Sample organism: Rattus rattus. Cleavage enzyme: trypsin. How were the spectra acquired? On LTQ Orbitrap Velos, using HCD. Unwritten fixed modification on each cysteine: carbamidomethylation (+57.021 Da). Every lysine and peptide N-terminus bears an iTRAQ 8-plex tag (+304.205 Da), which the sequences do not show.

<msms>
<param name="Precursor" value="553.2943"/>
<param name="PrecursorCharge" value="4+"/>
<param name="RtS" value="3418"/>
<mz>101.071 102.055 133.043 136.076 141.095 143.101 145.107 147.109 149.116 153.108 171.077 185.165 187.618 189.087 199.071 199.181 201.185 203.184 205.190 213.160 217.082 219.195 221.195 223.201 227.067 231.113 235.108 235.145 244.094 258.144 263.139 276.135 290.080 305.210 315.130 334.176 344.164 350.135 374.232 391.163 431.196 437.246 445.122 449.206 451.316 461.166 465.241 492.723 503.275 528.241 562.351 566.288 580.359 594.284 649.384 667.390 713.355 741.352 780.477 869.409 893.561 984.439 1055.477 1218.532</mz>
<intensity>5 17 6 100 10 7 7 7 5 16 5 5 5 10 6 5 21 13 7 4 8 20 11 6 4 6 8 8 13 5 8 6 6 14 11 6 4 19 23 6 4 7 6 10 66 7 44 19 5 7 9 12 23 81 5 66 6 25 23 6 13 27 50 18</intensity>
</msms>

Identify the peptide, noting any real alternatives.
CEFQDAYVLLSEK
Estimated confidence: 0.99

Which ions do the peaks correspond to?
101.071: Imm-Q
102.055: Imm-E
133.043: Imm-C(cam)
136.076: Imm-Y
185.165: int(VL-CO)
189.087: int(SE-CO)
199.071: int(SE-H2O)
213.160: int(VL)
217.082: int(SE)
235.108: int(AY)
235.145: int(YV-CO)
244.094: int(QD)
263.139: int(YV)
276.135: int(FQ)
305.210: tag ion
315.130: int(QDA)
334.176: int(AYV)
350.135: int(DAY)
391.163: int(FQD)
437.246: a1+
449.206: int(DAYV)
451.316: y1+
465.241: b1+
562.351: y2-H2O+
566.288: a2+
580.359: y2+
594.284: b2+
649.384: y3-H2O+
667.390: y3+
713.355: a3+
741.352: b3+
780.477: y4+
869.409: b4+
893.561: y5+
984.439: b5+
1055.477: b6+
1218.532: b7+